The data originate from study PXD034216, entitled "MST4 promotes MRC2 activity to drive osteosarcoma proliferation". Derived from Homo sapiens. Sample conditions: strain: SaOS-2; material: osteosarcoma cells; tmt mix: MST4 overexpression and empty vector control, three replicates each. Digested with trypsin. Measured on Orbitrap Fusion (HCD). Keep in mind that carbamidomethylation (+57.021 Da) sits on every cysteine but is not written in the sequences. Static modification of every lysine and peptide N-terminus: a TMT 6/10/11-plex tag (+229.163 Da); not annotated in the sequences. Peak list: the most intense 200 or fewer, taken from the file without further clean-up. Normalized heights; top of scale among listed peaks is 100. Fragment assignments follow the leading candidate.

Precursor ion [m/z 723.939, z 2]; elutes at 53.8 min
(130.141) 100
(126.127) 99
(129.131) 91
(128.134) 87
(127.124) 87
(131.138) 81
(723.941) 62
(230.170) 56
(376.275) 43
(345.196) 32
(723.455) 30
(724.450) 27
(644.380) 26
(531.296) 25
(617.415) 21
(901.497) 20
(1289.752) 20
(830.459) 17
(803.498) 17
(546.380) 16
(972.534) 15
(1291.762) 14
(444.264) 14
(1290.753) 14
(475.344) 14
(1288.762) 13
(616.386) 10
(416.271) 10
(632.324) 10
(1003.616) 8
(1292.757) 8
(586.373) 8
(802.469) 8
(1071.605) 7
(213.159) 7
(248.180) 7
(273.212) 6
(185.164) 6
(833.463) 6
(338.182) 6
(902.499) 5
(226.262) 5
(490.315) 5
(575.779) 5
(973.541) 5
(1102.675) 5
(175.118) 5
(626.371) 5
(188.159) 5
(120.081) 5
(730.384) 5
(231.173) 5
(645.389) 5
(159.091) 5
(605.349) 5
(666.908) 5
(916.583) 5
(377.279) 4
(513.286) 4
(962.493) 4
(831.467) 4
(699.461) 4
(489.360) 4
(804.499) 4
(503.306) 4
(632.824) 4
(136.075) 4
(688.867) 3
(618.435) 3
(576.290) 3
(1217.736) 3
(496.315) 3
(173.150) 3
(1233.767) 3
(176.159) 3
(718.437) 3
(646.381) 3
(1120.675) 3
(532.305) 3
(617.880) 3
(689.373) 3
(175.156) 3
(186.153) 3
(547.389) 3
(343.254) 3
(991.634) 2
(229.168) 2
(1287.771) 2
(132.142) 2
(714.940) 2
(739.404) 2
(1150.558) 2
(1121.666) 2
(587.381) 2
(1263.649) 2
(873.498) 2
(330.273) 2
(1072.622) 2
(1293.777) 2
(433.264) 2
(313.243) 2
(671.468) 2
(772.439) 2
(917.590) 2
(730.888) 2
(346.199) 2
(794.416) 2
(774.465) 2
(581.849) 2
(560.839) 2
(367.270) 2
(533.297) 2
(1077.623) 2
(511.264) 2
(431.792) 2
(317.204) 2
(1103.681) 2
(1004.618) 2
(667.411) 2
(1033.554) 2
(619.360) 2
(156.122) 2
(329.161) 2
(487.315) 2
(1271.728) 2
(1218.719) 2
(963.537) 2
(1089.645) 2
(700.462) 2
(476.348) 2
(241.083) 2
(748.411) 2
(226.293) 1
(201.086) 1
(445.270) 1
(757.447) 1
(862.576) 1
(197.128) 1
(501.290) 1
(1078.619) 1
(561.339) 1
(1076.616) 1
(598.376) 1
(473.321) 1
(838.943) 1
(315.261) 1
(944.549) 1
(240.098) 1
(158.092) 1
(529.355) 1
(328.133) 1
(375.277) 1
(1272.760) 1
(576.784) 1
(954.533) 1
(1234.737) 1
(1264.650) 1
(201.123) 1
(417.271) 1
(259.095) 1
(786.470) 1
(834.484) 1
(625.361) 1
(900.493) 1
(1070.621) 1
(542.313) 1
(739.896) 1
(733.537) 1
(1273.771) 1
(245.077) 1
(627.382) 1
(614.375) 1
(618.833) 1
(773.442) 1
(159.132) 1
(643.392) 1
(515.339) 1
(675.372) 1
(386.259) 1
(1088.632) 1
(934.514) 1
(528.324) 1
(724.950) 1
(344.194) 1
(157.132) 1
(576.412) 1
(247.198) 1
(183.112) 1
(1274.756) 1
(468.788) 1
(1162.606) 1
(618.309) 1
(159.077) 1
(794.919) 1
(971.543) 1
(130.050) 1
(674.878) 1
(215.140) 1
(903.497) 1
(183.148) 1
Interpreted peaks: y1 at 376.28, y2 at 475.34, y3 at 546.38, y4 at 617.42, y5 at 803.50, y6 at 916.58, y7 at 1003.62, y8 at 1102.68, b1 at 345.20, b2 at 444.26, b3 at 531.30, b4 at 644.38, b5 at 830.46, b6 at 901.50, b7 at 972.53, b8 at 1071.61, y3-17 at 529.36, y5-17 at 786.47, b3-18 at 513.29, b4-18 at 626.37, a1 at 317.20, a2 at 416.27, a3 at 503.31, a4 at 616.39, a5 at 802.47, a6 at 873.50, precursor-18^2+ at 714.94, precursor^2+ at 723.94, internal-SL-18 at 183.11, internal-SL at 201.12, internal-WAA at 329.16, imm(W) at 159.09, intact tag at 230.17, tag reporter at 126.13, tag reporter at 127.12, tag reporter at 128.13, tag reporter at 129.13, tag reporter at 130.14, tag reporter at 131.14, tag reporter isotope at 132.14, intact tag isotope at 231.17, b1 isotope at 346.20, y1 isotope at 377.28, a2 isotope at 417.27, b2 isotope at 445.27, y2 isotope at 476.35, b4 isotope at 645.39, precursor^2+ isotope at 724.45, precursor^2+ 2nd isotope at 724.95, y5 isotope at 804.50, b5 isotope at 831.47, b6 isotope at 902.50, b6 2nd isotope at 903.50, y6 isotope at 917.59, b7 isotope at 973.54, y7 isotope at 1004.62, y8 isotope at 1103.68
Candidate: DVSLWAAVK
Conf.: 99%
Mods: only the fixed ones
Molecular formula: C62[13C]8H113N13[15N]2O17
Intensity explained: 72%
Bond coverage: 8 of 8
From protein: C1GALT1-specific chaperone 1 (C1GALT1C1, Q96EU7)
Location: 79-87
Organism: Homo sapiens
Precursor neutral mass: 1445.863 Da
Order taken from the database: none